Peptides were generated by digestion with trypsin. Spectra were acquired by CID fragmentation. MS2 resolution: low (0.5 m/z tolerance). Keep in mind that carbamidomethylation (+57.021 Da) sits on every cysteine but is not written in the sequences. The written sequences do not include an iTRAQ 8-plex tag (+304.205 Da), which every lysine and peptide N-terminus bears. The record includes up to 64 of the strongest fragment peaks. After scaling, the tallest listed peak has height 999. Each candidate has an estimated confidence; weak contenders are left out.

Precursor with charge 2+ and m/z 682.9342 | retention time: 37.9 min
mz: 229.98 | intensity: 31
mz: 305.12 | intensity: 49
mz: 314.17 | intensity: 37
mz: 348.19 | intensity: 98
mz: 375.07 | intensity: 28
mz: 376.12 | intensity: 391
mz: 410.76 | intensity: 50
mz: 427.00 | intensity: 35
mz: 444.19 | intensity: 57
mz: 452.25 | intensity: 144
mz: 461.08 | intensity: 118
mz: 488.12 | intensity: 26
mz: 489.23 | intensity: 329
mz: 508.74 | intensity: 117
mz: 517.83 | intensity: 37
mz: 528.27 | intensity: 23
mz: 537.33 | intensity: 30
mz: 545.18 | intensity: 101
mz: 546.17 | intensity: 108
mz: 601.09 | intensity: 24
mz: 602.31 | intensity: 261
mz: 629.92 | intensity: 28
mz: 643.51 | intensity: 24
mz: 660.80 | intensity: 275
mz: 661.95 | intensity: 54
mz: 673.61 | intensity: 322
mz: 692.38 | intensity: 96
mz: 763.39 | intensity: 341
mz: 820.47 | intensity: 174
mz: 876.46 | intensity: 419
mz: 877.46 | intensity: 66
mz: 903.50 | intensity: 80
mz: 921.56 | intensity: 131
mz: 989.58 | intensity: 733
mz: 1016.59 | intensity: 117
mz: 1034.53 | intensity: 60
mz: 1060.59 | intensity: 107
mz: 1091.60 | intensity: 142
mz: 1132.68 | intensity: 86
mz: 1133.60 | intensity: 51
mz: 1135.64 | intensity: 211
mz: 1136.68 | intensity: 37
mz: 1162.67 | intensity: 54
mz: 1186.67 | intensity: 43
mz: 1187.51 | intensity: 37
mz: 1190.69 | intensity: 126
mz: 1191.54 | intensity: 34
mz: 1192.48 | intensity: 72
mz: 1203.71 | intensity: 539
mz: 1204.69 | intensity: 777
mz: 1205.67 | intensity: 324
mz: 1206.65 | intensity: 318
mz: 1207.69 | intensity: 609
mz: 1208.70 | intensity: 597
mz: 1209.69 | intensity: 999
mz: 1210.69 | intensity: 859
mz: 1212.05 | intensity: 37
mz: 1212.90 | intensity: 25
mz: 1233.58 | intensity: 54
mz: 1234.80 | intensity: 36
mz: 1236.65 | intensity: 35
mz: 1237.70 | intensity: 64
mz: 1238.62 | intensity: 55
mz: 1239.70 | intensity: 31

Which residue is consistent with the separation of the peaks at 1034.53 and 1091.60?
The two peaks differ by 57.07; this matches glycine (G), residue mass 57.02.

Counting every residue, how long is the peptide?
Residue count: 10.

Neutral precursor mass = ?
Evaluating 2 × (m/z − 1.00728) gives 1363.854 Da.

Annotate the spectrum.
444.19 y4, 545.18 y5, 692.38 y6, 763.39 y7, 876.46 y8, 989.58 y9, 376.12 b1, 489.23 b2, 602.31 b3, 820.47 b5, 921.56 b6, 1034.53 b7, 1091.60 b8, 1190.69 b9, 314.17 y3-NH3, 528.27 y5-NH3, 903.50 b6-H2O, 1016.59 b7-H2O, 348.19 a1, 1162.67 a9, 673.61 p-H2O++, 877.46 y8 isotope, 1191.54 b9 isotope

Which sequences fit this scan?
ALLAFTLGVR
How sure: 0.99

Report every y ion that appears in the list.
y4, y5, y6, y7, y8 and y9.

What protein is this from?
Elongation factor 1-alpha (TEF1, P02994), residues 137 to 146.